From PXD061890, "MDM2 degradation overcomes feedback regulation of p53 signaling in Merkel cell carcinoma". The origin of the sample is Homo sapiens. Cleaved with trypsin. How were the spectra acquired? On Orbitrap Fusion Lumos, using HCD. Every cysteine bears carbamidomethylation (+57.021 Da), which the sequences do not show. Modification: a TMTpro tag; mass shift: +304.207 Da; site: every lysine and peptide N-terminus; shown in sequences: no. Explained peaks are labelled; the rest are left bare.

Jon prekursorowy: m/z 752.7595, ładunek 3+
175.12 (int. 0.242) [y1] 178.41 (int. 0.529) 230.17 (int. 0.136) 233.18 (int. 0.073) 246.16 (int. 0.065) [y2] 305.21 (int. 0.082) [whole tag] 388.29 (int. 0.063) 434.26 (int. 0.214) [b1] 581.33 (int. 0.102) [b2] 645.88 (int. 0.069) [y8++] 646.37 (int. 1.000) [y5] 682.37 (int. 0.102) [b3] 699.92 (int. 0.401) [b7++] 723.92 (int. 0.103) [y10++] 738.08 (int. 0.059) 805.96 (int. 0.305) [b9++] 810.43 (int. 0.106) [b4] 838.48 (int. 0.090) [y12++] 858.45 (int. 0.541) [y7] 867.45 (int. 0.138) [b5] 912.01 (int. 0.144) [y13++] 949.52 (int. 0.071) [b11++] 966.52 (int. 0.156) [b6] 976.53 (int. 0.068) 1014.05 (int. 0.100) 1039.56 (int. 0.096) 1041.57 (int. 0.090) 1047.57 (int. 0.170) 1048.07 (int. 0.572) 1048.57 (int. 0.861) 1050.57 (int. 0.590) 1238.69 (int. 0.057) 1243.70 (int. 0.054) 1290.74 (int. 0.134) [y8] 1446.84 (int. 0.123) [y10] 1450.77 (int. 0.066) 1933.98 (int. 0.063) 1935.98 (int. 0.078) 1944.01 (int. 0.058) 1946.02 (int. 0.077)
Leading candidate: EFTQGVKPDWTIAR, very strong, 99%
Chemical formula: C91[13C]14H164N22[15N]4O28 | Calculated mass: 2255.2559 Da | Precursor error: +0.3 ppm | Explained intensity: 52% | Backbone bonds with an ion: 11 of 13 | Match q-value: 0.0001 | Protein match: m-AAA protease-interacting protein 1, mitochondrial (MAIP1, Q8WWC4) | Location: 270-283